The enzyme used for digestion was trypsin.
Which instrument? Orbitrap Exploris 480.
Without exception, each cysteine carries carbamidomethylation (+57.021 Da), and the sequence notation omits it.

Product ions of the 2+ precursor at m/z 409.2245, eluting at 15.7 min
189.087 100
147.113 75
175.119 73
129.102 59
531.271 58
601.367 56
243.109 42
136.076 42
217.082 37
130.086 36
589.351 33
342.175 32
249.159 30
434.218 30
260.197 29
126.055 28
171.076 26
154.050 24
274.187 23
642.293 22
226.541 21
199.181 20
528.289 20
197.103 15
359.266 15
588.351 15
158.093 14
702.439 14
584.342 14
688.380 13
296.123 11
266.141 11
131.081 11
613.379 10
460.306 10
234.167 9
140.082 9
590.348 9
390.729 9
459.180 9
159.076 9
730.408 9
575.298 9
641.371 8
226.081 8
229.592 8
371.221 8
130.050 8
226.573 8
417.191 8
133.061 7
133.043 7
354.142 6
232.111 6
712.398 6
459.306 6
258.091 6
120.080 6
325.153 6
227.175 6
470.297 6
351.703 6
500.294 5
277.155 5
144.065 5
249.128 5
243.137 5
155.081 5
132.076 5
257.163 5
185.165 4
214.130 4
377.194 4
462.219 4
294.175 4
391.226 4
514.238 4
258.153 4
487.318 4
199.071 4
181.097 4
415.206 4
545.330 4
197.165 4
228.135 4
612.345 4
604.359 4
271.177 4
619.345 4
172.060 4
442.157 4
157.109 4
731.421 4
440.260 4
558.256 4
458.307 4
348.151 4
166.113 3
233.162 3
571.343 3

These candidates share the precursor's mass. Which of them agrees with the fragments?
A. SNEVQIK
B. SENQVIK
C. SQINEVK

B fits best. b and y ions matched in the spectrum: 5 for A, 9 for B and 2 for C.

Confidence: 99%
Fragment annotation:
129.102,y1-H2O+
130.086,y1-NH3+
147.113,y1+
189.087,a2+
199.071,b2-H2O+
217.082,b2+
260.197,y2+
342.175,int. NQV
359.266,y3+
442.157,b4-NH3+
459.180,b4+
470.297,y4-NH3+
487.318,y4+
558.256,b5+
584.342,y5-NH3+
601.367,y5+
712.398,y6-H2O+
730.408,y6+